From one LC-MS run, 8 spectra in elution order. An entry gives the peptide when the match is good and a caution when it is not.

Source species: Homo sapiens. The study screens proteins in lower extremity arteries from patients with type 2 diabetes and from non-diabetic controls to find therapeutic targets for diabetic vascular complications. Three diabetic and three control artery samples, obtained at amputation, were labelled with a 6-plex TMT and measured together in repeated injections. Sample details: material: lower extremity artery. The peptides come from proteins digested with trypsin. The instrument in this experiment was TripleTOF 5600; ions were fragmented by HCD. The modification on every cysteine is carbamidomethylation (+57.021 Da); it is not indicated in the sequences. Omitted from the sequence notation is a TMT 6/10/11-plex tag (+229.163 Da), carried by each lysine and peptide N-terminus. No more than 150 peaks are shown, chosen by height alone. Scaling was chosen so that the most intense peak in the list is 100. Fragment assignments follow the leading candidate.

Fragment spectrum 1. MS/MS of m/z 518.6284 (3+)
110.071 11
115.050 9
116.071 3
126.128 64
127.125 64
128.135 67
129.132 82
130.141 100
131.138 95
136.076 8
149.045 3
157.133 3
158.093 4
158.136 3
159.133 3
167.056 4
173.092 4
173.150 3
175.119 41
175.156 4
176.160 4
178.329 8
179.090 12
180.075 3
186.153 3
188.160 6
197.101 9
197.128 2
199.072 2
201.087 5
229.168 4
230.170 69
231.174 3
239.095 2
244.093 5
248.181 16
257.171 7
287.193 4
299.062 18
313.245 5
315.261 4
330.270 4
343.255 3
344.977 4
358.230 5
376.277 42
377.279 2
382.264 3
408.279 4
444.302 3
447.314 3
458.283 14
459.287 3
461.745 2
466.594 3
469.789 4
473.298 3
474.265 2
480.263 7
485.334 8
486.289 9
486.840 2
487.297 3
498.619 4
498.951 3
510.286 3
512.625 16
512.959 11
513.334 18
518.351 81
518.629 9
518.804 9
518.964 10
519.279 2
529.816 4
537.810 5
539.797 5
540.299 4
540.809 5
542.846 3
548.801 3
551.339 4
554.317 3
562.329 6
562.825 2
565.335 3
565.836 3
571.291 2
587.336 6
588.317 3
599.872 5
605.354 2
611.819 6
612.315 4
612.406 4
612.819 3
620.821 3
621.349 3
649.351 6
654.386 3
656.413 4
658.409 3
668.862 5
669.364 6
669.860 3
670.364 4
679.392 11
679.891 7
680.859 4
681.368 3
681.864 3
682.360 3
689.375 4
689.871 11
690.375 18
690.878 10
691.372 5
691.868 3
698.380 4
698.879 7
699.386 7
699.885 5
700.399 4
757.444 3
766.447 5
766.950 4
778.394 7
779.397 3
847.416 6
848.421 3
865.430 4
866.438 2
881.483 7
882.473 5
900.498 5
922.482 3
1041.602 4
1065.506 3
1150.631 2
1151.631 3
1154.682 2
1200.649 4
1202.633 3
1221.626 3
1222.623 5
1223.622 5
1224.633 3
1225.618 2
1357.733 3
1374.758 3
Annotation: 175.119: y1; 474.265: y4; 588.317: y5; 548.801: y7++; 343.255: b1; 458.283: b2; 408.279: b3++; 540.809: b5++; 690.375: b8++; 158.093: y1-NH3; 571.291: y5-NH3; 539.797: y7-H2O++; 315.261: a1; 512.625: p-H2O+++; 518.629: p+++; 230.170: intact tag; 126.128: reporter; 127.125: reporter; 128.135: reporter; 129.132: reporter; 130.141: reporter; 131.138: reporter; 231.174: intact tag M+1; 459.287: b2 M+1; 512.959: p-H2O+++ M+1; 518.964: p+++ M+1; 540.299: y7-H2O++ M+1; 690.878: b8++ M+1
Peptide: LDKENAIDR plus a sodium ion in place of a proton (+21.982 Da), site not determined (low) / LDKENALDR + a sodium ion in place of a proton (+21.982 Da) (site open) (low)
Leucine and isoleucine cannot be told apart here.

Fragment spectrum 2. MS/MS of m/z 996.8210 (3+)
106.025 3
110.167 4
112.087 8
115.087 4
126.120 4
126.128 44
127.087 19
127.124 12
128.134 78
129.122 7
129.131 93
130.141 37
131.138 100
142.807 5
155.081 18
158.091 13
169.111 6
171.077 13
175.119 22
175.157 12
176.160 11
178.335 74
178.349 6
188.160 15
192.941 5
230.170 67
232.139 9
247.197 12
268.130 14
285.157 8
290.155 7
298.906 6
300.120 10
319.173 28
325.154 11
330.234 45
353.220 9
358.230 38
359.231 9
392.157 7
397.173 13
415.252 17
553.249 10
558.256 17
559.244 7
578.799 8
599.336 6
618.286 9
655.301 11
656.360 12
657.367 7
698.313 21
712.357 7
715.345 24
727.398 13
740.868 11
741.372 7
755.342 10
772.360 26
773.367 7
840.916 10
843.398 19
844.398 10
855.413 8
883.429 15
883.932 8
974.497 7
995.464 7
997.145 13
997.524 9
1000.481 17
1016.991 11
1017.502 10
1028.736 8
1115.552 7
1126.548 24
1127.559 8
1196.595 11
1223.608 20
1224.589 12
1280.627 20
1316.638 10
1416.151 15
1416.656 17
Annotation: 175.119: y1; 232.139: y2; 319.173: y3; 618.286: y6; 715.345: y7; 772.360: y8; 843.398: y9; 1126.548: y12; 1223.608: y13; 1280.627: y14; 358.230: b1; 415.252: b2; 599.336: b4; 656.360: b5; 727.398: b6; 1000.481: b9; 578.799: b10++; 712.357: b13++; 740.868: b14++; 883.429: b17++; 1016.991: b20++; 158.091: y1-NH3; 698.313: y7-NH3; 755.342: y8-NH3; 1196.595: b11-NH3; 330.234: a1; 127.087: int(GP-CO); 155.081: int(GP); 171.077: int(P[Oxidation]G); 268.130: int(GPP[Oxidation]); 300.120: int(P[Oxidation]GE); 325.154: int(GPP[Oxidation]G); 397.173: int(PP[Oxidation]GE); 553.249: int(PP[Oxidation]GPMG); 112.087: Imm-R-NH3; 230.170: intact tag; 126.120: reporter; 126.128: reporter; 127.124: reporter; 128.134: reporter; 129.131: reporter; 130.141: reporter; 131.138: reporter; 359.231: b1 M+1; 657.367: b5 M+1; 741.372: b14++ M+1; 773.367: y8 M+1; 844.398: y9 M+1; 883.932: b17++ M+1; 1127.559: y12 M+1
Peptide: QGPSGASGERGPP[Oxidation]GPMGPP[Oxidation]GLAGPP[Oxidation]GESGR (moderate)

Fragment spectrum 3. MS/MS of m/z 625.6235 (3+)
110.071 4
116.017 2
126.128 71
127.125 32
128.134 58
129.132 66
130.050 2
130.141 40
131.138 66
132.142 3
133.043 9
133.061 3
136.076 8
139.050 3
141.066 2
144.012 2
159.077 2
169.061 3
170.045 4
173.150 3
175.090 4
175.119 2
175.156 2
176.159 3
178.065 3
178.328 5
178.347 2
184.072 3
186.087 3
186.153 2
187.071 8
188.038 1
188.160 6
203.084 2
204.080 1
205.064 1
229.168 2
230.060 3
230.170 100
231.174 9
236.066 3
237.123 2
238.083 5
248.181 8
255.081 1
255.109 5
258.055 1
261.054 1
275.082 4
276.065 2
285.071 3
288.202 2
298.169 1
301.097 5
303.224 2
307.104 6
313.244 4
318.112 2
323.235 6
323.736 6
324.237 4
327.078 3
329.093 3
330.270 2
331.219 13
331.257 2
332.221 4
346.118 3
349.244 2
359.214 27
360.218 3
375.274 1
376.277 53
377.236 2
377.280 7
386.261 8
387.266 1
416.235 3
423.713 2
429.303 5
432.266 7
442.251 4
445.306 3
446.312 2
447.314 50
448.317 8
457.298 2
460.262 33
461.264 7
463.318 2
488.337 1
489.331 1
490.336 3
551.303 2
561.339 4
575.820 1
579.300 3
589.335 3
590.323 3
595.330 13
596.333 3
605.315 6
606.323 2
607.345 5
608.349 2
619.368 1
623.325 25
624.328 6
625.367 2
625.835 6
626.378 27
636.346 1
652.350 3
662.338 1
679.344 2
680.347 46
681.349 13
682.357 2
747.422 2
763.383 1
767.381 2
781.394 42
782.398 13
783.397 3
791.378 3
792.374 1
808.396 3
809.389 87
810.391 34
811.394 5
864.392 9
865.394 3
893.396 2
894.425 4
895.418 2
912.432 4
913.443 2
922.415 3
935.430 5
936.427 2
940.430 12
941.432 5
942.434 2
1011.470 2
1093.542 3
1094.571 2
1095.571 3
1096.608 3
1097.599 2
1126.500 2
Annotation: 376.277: y1; 447.314: y2; 607.345: y3; 767.381: y4; 864.392: y5; 935.430: y6; 359.214: b1; 460.262: b2; 623.325: b3; 680.347: b4; 809.389: b5; 940.430: b6; 1011.470: b7; 429.303: y2-H2O; 589.335: y3-H2O; 590.323: y3-NH3; 442.251: b2-H2O; 605.315: b3-H2O; 662.338: b4-H2O; 791.378: b5-H2O; 922.415: b6-H2O; 331.219: a1; 432.266: a2; 595.330: a3; 652.350: a4; 781.394: a5; 912.432: a6; 141.066: int(AD[Dehydrated]-CO); 159.077: int(GE-CO); 169.061: int(AD[Dehydrated]); 175.090: int(MA-CO); 187.071: int(GE); 203.084: int(MA); 230.060: int(D[Dehydrated]C-CO); 258.055: int(D[Dehydrated]C); 318.112: int(GEM); 329.093: int(AD[Dehydrated]C); 133.043: Imm-C(cam); 136.076: Imm-Y; 230.170: intact tag; 126.128: reporter; 127.125: reporter; 128.134: reporter; 129.132: reporter; 130.141: reporter; 131.138: reporter; 132.142: reporter M+1; 231.174: intact tag M+1; 332.221: a1 M+1; 360.218: b1 M+1; 377.280: y1 M+1; 448.317: y2 M+1; 461.264: b2 M+1; 596.333: a3 M+1; 606.323: b3-H2O M+1; 608.349: y3 M+1; 624.328: b3 M+1; 681.349: b4 M+1; 682.357: b4 M+2; 782.398: a5 M+1; 783.397: a5 M+2; 810.391: b5 M+1; 811.394: b5 M+2; 865.394: y5 M+1; 913.443: a6 M+1; 936.427: y6 M+1; 941.432: b6 M+1; 942.434: b6 M+2
Peptide: ETYGEMAD[Dehydrated]CCAK (high)
Elemental formula: C72[13C]8H125N17[15N]2O26S3; Matched intensity: 81%; Source protein: Albumin (ALB, P02768)

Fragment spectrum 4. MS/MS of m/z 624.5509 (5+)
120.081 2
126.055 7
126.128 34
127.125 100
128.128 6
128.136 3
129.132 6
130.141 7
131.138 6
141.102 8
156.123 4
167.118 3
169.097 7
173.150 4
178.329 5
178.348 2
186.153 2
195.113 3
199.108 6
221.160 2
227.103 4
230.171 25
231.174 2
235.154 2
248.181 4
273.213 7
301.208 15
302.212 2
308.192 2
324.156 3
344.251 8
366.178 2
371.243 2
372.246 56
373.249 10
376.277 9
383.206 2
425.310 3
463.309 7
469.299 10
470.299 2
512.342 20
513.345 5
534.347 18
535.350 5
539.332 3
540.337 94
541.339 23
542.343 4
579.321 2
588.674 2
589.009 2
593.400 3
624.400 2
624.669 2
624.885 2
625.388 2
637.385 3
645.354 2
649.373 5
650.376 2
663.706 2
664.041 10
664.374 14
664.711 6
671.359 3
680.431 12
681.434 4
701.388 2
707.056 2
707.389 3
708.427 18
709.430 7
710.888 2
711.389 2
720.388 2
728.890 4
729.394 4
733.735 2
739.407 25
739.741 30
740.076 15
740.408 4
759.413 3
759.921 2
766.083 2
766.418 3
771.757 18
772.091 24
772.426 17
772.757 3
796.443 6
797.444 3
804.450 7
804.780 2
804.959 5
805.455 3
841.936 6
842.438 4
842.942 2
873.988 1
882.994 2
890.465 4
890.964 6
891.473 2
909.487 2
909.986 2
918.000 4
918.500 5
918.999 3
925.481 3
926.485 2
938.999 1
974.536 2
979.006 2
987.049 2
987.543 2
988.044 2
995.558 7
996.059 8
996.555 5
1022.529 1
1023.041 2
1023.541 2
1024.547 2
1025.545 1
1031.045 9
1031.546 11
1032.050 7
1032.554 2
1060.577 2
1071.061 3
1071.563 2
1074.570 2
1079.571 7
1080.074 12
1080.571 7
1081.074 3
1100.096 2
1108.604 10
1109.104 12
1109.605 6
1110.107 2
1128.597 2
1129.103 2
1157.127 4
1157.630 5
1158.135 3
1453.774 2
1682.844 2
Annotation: 376.277: y1; 463.309: y2; 534.347: y3; 649.373: y4; 796.443: y5; 925.481: y6; 588.674: y11+++; 995.558: y13++; 664.041: y13+++; 707.056: y14+++; 1108.604: y15++; 739.407: y15+++; 1157.127: y16++; 771.757: y16+++; 301.208: b1; 372.246: b2; 469.299: b3; 540.337: b4; 637.385: b5; 708.427: b6; 804.450: b14++; 873.988: y11-NH3++; 987.049: y13-NH3++; 1100.096: y15-NH3++; 273.213: a1; 344.251: a2; 512.342: a4; 680.431: a6; 141.102: int(AP-CO); 167.118: int(PP-CO); 169.097: int(AP); 195.113: int(PP); 199.108: int(PE-CO); 227.103: int(PE); 324.156: int(PPE); 383.206: int(PER); 120.081: Imm-F; 230.171: intact tag; 126.128: reporter; 127.125: reporter; 128.128: reporter; 128.136: reporter; 129.132: reporter; 130.141: reporter; 131.138: reporter; 231.174: intact tag M+1; 302.212: b1 M+1; 373.249: b2 M+1; 470.299: b3 M+1; 513.345: a4 M+1; 535.350: y3 M+1; 541.339: b4 M+1; 542.343: b4 M+2; 589.009: y11+++ M+1; 650.376: y4 M+1; 664.374: y13+++ M+1; 664.711: y13+++ M+2; 681.434: a6 M+1; 707.389: y14+++ M+1; 709.430: b6 M+1; 739.741: y15+++ M+1; 740.076: y15+++ M+2; 740.408: y15+++ M+3; 772.091: y16+++ M+1; 772.426: y16+++ M+2; 772.757: y16+++ M+3; 797.444: y5 M+1; 804.959: b14++ M+1; 805.455: b14++ M+2; 926.485: y6 M+1; 987.543: y13-NH3++ M+1; 988.044: y13-NH3++ M+2; 996.059: y13++ M+1; 996.555: y13++ M+2; 1109.104: y15++ M+1; 1109.605: y15++ M+2; 1110.107: y15++ M+3; 1157.630: y16++ M+1; 1158.135: y16++ M+2
Peptide: AAPAPAPPPEPERPKEVEFDASK picked at isotope +1 (very high)
Elemental formula: C133[13C]12H228N31[15N]3O41; Matched intensity: 80%; Source protein: Myosin light chain 3 (MYL3, P08590)

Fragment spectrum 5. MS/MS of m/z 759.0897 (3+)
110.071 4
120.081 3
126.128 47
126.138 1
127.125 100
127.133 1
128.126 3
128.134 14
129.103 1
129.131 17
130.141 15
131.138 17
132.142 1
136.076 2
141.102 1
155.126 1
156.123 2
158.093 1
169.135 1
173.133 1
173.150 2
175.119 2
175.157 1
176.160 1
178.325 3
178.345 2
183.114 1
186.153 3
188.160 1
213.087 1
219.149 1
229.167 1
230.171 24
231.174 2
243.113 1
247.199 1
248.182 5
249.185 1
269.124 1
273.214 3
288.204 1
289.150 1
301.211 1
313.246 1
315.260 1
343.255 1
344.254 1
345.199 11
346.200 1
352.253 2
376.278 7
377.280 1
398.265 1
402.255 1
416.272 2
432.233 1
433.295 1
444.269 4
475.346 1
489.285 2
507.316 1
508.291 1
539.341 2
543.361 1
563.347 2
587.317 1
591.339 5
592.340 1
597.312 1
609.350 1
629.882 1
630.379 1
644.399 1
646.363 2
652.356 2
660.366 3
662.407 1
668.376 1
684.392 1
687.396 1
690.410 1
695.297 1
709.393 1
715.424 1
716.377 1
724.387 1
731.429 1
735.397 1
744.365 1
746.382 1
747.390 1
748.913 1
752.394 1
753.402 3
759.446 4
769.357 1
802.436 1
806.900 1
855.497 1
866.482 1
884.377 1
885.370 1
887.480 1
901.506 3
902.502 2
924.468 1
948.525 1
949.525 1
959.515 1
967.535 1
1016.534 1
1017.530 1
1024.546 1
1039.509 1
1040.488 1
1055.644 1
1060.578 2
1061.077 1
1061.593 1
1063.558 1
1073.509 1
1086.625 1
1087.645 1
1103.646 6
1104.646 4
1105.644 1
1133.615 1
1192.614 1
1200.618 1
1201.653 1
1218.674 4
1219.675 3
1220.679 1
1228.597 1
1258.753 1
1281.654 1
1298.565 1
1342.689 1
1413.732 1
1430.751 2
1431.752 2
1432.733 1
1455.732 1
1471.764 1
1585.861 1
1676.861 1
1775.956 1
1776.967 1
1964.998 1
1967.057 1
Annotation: 376.278: y1; 475.346: y2; 901.506: y5; 1258.753: y6; 629.882: y6++; 687.396: y7++; 1585.861: y9; 345.199: b1; 444.269: b2; 591.339: b3; 690.410: b4; 1471.764: y8-NH3; 416.272: a2; 563.347: a3; 662.407: a4; 753.402: p-NH3+++; 716.377: int(DDKQ); 120.081: Imm-F; 230.171: intact tag; 126.128: reporter; 127.125: reporter; 127.133: reporter; 128.126: reporter; 128.134: reporter; 129.131: reporter; 130.141: reporter; 131.138: reporter; 132.142: reporter M+1; 231.174: intact tag M+1; 346.200: b1 M+1; 377.280: y1 M+1; 592.340: b3 M+1; 630.379: y6++ M+1; 902.502: y5 M+1
Peptide: DVFVPDDKQEFVK with a sodium ion in place of a proton (+21.982 Da); the site is not settled (high)
Source protein: Myosin-7 (MYH7, P12883)

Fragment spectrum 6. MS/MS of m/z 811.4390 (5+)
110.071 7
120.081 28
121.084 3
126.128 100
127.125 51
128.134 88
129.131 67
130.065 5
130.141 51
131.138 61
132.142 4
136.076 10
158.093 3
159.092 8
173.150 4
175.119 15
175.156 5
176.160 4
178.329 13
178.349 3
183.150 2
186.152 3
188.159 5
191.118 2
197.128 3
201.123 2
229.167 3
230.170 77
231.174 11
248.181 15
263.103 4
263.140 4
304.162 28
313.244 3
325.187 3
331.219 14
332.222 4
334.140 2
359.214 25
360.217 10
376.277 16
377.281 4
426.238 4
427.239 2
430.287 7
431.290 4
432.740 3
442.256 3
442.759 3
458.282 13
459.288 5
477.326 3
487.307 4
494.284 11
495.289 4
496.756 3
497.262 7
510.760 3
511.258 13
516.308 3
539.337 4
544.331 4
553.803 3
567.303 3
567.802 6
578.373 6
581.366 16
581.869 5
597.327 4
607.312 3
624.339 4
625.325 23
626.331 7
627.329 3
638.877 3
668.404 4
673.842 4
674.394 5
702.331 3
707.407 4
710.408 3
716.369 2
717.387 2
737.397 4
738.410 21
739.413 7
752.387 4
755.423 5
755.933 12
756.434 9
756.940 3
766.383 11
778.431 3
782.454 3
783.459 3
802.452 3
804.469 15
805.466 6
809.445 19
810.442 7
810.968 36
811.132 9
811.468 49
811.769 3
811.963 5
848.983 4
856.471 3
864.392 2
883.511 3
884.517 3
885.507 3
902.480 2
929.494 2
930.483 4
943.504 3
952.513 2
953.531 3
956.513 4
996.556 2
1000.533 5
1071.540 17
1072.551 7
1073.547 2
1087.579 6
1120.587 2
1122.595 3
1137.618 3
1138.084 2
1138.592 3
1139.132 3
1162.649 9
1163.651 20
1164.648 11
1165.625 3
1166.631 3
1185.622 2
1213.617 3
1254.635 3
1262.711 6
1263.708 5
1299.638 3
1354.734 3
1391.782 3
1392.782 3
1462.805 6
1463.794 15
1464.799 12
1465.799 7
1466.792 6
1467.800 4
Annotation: 376.277: y1; 477.326: y2; 578.373: y3; 707.407: y4; 804.469: y5; 581.366: y6++; 638.877: y7++; 674.394: y8++; 755.933: y9++; 848.983: y11++; 1262.711: y16++; 331.219: b1; 494.284: b2; 625.325: b3; 738.410: b4; 809.445: b5; 956.513: b6; 1071.540: b7; 943.504: b12++; 607.312: b3-H2O; 1213.617: b17-NH3++; 597.327: a3; 710.408: a4; 334.140: int(AFD); 544.331: int(ADK); 120.081: Imm-F; 136.076: Imm-Y; 159.092: Imm-W; 230.170: intact tag; 126.128: reporter; 127.125: reporter; 128.134: reporter; 129.131: reporter; 130.141: reporter; 131.138: reporter; 121.084: Imm-F M+1; 132.142: reporter M+1; 231.174: intact tag M+1; 332.222: b1 M+1; 377.281: y1 M+1; 495.289: b2 M+1; 581.869: y6++ M+1; 626.331: b3 M+1; 627.329: b3 M+2; 739.413: b4 M+1; 756.434: y9++ M+1; 756.940: y9++ M+2; 805.466: y5 M+1; 810.442: b5 M+1; 1072.551: b7 M+1; 1073.547: b7 M+2
Peptide: TYMLAFDVNDEKNWGLSVYADKPETTK picked at isotope +1 (very high)
Elemental formula: C173[13C]16H291N37[15N]4O54S; Matched intensity: 59%; Source protein: Alpha-1-acid glycoprotein 1 (ORM1, P02763)

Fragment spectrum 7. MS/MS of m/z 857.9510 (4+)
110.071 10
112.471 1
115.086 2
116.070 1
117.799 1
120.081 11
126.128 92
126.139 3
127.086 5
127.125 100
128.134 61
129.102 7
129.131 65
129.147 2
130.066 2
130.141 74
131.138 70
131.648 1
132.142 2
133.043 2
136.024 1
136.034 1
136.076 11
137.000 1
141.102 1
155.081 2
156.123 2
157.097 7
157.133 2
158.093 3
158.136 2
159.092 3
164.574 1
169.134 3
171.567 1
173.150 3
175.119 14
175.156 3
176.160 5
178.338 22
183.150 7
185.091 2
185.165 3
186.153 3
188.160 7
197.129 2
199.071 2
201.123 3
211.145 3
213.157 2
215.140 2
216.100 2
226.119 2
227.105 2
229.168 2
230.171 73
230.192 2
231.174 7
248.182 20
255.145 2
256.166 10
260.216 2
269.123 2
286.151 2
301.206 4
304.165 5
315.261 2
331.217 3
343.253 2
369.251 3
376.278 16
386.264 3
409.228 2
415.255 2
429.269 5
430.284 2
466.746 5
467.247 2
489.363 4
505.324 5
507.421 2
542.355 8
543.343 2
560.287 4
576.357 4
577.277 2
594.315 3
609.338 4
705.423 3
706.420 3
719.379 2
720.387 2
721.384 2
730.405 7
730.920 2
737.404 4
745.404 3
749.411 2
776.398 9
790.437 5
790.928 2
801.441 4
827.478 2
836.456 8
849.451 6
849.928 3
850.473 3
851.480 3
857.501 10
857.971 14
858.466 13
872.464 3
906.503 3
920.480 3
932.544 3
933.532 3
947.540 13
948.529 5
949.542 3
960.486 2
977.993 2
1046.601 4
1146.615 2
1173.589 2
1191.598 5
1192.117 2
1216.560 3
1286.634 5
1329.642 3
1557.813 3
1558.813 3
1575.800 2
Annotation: 175.119: y1; 609.338: y5; 737.404: y6; 850.473: y7; 947.540: y8; 1046.601: y9; 301.206: b1; 429.269: b2; 542.355: b3; 705.423: b4; 933.532: b6; 790.437: b9++; 920.480: b11++; 1191.598: b16++; 158.093: y1-NH3; 719.379: y6-H2O; 120.081: Imm-F; 133.043: Imm-C(cam); 136.076: Imm-Y; 230.171: intact tag; 126.128: reporter; 127.125: reporter; 128.134: reporter; 129.131: reporter; 130.141: reporter; 131.138: reporter; 132.142: reporter M+1; 231.174: intact tag M+1; 706.420: b4 M+1; 720.387: y6-H2O M+1; 851.480: y7 M+1
Peptide: AQLYIDCEKMENAELDVPIQSVFTR picked at isotope +1 (very high)
Elemental formula: C145[13C]8H245N35[15N]2O47S2; Matched intensity: 63%; Source protein: Thrombospondin-1 (THBS1, P07996)

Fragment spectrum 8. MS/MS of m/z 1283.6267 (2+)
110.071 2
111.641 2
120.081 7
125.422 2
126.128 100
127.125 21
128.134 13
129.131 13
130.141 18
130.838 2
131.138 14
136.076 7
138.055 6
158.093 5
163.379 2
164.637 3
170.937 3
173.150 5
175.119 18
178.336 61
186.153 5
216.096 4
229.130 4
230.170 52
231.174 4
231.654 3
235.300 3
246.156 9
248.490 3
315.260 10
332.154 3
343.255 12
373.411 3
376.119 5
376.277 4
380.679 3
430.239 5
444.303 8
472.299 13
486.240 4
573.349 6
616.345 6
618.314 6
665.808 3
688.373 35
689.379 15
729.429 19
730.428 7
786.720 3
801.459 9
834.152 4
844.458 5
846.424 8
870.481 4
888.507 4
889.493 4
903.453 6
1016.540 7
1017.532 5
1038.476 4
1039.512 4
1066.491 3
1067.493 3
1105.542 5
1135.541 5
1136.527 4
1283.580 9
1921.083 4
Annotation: 175.119: y1; 246.156: y2; 616.345: y5; 729.429: y6; 844.458: y7; 343.255: b1; 472.299: b2; 573.349: b3; 688.373: b4; 801.459: b5; 1016.540: b7; 158.093: y1-NH3; 229.130: y2-NH3; 486.240: y4-NH3; 1038.476: y18-H2O++; 870.481: b6-H2O; 315.260: a1; 444.303: a2; 376.119: int(MED); 230.170: intact tag; 126.128: reporter; 127.125: reporter; 128.134: reporter; 129.131: reporter; 130.141: reporter; 131.138: reporter; 231.174: intact tag M+1; 689.379: b4 M+1; 730.428: y6 M+1
Peptide: LETDISQMQGEMEDILQEAR picked at isotope +1 (very high)
Elemental formula: C103[13C]4H178N27[15N]O40S2; Matched intensity: 67%; Source protein: Myosin-2 (MYH2, Q9UKX2)